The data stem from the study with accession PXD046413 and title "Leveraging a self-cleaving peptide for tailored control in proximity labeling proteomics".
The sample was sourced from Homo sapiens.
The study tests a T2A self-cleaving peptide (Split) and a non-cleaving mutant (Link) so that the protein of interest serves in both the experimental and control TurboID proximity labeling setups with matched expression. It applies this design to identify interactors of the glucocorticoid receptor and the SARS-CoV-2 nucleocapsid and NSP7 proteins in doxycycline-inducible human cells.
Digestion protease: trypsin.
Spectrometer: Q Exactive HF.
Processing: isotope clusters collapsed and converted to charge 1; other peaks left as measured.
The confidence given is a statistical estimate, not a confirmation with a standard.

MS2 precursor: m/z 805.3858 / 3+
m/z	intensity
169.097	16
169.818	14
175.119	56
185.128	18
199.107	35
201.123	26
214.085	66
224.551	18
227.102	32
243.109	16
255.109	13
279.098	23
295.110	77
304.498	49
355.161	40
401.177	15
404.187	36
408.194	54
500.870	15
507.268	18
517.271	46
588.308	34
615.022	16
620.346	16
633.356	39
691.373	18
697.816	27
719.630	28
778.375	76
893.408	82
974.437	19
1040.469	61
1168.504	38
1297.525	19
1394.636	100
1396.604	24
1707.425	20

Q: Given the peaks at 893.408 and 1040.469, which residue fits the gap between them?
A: The two peaks differ by 147.061; this matches phenylalanine (F), residue mass 147.068.

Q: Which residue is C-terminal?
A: That is arginine (R).

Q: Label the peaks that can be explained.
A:
ion	m/z
y1+ +R	175.12
y3+ +ND	404.19
y4+ +I	517.27
y5+ +A	588.31
y6+ +W[Trp->Kynurenin]	778.38
y7+ +D	893.41
y8+ +F	1040.47
y11+ +PEQ	1394.64
y11++	697.82
b2+ +FM[Oxidation]	295.11
b3+ +L	408.19
b4+ +V	507.27
b5+ +L	620.35
b6+ +A	691.37
int(LA)	185.13
int(PE-CO)	199.11
int(PE)	227.10
int(NQ)	243.11
int(QPE)	355.16
int(ASNQ)	401.18

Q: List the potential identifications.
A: FM[Oxidation]LVLASNQPEQFDW[Trp->Kynurenin]AINDR
P(correct): 0.90

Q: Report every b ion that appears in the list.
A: b2, b3, b4, b5 and b6.

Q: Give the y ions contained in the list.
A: y1, y3, y4, y5, y6, y7, y8 and y11.

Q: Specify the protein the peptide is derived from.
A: ATPase family AAA domain-containing protein 3A (ATAD3A, Q9NVI7), residues 447 to 466.

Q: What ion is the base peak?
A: The ion y11+ accounts for m/z 1394.636: the last 11 residues (PEQFDWAINDR), charge 1+.